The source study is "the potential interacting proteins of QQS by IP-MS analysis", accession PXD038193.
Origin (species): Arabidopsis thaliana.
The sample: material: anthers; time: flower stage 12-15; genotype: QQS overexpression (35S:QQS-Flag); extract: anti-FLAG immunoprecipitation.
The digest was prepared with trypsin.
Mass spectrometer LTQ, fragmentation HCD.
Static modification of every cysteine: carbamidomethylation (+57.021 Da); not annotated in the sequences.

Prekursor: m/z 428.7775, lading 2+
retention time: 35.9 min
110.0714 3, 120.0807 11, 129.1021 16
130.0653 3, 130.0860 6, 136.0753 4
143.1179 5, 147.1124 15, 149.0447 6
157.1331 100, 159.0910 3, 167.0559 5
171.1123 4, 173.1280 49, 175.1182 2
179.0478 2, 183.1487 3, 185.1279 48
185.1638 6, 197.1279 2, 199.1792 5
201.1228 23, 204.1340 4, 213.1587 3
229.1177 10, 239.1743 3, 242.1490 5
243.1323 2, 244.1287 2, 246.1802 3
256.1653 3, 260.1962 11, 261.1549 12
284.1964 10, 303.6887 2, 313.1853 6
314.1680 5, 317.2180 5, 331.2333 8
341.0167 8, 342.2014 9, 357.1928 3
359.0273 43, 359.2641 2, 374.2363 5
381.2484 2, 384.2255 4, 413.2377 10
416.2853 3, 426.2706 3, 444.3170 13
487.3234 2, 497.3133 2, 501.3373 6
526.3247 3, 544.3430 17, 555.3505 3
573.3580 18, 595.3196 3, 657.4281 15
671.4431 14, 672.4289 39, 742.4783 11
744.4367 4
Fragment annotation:
m/z 147.1124: y1 +K
m/z 260.1962: y2 +L
m/z 331.2333: y3 +A
m/z 444.3170: y4 +L
m/z 573.3580: y5 +E
m/z 672.4289: y6 +V
m/z 185.1279: b2 +AL
m/z 284.1964: b3 +V
m/z 413.2377: b4 +E
m/z 526.3247: b5 +L
m/z 129.1021: y1-H2O
m/z 130.0860: y1-NH3
m/z 555.3505: y5-H2O
m/z 157.1331: a2
m/z 185.1638: int. LV-CO
m/z 201.1228: int. VE-CO
m/z 213.1587: int. LV
m/z 229.1177: int. VE
m/z 243.1323: int. EL
m/z 314.1680: int. ELA
m/z 342.2014: int. LVE
Proposed sequence: ALVELALK
Confidence: 0.99
PTMs: none
Molecular formula: C40H73N9O11
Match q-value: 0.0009
Order taken from the database: A1-L2